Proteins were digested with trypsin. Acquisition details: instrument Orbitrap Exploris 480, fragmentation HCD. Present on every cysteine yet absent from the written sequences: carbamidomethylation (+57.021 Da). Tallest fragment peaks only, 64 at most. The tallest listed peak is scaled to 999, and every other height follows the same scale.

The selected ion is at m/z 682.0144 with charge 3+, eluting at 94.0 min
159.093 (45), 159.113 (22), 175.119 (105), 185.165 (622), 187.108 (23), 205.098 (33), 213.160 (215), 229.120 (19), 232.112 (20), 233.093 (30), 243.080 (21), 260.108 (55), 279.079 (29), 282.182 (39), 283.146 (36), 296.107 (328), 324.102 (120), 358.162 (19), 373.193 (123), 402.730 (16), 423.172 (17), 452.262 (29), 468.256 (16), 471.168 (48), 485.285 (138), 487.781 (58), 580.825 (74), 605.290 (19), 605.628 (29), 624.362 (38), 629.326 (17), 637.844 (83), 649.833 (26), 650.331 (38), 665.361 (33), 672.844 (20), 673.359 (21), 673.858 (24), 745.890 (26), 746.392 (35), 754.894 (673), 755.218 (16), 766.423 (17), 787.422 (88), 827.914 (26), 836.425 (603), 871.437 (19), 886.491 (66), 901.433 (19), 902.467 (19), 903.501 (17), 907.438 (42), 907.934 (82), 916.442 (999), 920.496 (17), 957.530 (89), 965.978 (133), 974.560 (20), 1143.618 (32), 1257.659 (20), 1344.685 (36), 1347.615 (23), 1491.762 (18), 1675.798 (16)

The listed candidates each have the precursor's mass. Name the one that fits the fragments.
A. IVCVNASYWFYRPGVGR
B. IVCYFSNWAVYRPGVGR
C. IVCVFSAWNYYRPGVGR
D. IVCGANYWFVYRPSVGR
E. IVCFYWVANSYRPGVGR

Candidate B, IVCYFSNWAVYRPGVGR. Counting the matched b and y ions gives 9 for A, 14 for B, 8 for C, 6 for D and 8 for E.

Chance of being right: 99%
Ion assignments:
- 175.12: y1 +R
- 485.29: y5
- 402.73: y7++ +YR
- 452.26: y8++ +V
- 974.56: y9 +A
- 487.78: y9++
- 580.83: y10++ +W
- 637.84: y11++ +N
- 754.89: y13++ +FS
- 836.43: y14++ +Y
- 916.44: y15++ +C
- 965.98: y16++ +V
- 213.16: b2 +IV
- 373.19: b3 +C
- 468.26: y5-NH3
- 624.36: y6-NH3
- 787.42: y7-NH3
- 886.49: y8-NH3
- 957.53: y9-NH3
- 1143.62: y10-NH3
- 1257.66: y11-NH3
- 629.33: y11-NH3++
- 1344.69: y12-NH3
- 672.84: y12-NH3++
- 1491.76: y13-NH3
- 745.89: y13-H2O++
- 827.91: y14-NH3++
- 907.44: y15-H2O++
- 907.93: y15-NH3++
- 185.17: a2
- 232.11: int VC-CO
- 260.11: int VC
- 296.11: int CY-CO
- 324.10: int CY
- 423.17: int VCY
- 471.17: int CYF
- 159.09: Imm-W
- 746.39: y13-H2O++ isotope